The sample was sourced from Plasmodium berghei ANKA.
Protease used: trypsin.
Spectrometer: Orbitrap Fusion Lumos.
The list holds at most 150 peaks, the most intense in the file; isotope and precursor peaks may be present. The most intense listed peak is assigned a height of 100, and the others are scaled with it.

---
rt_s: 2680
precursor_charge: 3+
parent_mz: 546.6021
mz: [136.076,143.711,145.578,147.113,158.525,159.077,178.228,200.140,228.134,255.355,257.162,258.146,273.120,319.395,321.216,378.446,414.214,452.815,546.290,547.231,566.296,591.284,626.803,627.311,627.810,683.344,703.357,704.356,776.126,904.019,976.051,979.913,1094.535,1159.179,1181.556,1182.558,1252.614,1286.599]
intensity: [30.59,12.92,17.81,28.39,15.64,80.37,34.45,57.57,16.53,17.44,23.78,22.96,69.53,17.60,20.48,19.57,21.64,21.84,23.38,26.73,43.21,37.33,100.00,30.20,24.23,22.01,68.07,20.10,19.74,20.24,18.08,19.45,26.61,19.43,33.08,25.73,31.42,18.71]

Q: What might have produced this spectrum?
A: TGNIASDYIHYQQK [near certain, 99%]

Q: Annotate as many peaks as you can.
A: 136.076 is immonium Y | 147.113 is y_1 | 159.077 is b_2 | 200.140 is int NI-CO | 228.134 is int NI | 257.162 is y_2-H2O | 258.146 is y_2-NH3 | 273.120 is b_3 | 414.214 is int YIH | 566.296 is y_4 | 591.284 is y_9^2+ | 626.803 is y_10^2+ | 627.311 is y_10^2+ M+1 | 627.810 is y_10^2+ M+2 | 683.344 is y_11^2+ | 703.357 is y_5 | 704.356 is y_5 M+1 | 1094.535 is y_8 | 1181.556 is y_9 | 1182.558 is y_9 M+1 | 1252.614 is y_10

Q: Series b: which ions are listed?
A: b2 and b3.